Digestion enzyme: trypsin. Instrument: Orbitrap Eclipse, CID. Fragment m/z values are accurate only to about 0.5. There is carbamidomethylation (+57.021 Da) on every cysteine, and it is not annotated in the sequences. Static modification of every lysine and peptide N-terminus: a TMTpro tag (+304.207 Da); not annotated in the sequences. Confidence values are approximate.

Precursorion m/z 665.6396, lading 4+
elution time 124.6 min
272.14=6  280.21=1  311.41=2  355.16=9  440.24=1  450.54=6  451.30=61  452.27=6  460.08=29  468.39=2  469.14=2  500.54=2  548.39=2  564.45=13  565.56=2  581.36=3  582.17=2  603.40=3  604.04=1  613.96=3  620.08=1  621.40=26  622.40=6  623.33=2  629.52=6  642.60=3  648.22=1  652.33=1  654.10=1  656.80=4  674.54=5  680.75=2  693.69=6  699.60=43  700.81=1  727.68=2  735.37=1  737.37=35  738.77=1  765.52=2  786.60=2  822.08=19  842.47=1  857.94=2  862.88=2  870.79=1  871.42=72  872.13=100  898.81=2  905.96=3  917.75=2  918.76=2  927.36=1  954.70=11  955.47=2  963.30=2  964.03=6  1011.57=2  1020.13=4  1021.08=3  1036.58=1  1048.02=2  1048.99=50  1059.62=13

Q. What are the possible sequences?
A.
  LISSEDVLHSWAVPSLGLK [very strong]

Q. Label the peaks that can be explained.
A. 451.30 = y1, 564.45 = y2, 621.40 = y3, 460.08 = y6^2, 693.69 = b10^2, 822.08 = b12^2, 871.42 = b13^2, 1020.13 = b16^2, 1048.99 = b17^2, 954.70 = b15-H2O^2, 452.27 = y1+i, 565.56 = y2+i, 622.40 = y3+i